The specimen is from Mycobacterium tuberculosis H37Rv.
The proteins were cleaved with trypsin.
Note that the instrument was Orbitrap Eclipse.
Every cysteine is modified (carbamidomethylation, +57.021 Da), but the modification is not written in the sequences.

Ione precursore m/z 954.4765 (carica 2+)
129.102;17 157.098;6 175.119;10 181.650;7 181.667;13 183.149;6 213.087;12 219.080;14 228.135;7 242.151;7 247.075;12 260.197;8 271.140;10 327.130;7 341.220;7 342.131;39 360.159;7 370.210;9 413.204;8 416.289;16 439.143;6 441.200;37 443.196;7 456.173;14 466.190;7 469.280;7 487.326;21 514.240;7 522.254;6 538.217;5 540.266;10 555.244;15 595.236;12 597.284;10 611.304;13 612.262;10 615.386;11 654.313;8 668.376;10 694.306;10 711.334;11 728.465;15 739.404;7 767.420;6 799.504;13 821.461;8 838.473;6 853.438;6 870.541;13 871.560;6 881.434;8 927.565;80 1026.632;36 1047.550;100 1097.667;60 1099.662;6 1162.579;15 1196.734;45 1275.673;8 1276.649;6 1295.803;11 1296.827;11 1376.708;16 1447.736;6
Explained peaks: 175.12 (y1); 219.08 (a2); 242.15 (LAG internal); 247.08 (b2); 342.13 (DPE internal); 360.16 (b3); 443.20 (b4-H2O); 514.24 (b5-H2O); 821.46 (y7); 1047.55 (y9); 1162.58 (y10); 1275.67 (y11); 1376.71 (y12); 1447.74 (y13)
Possible sequences: {"DMLTATLDPELAGLYER": 0.99}
Elemental formula: C83H134N20O29S
Bonds covered: 9 of 16
Protein: Uncharacterized protein Rv2229c (Rv2229c, P9WLH3)
Species: Mycobacterium tuberculosis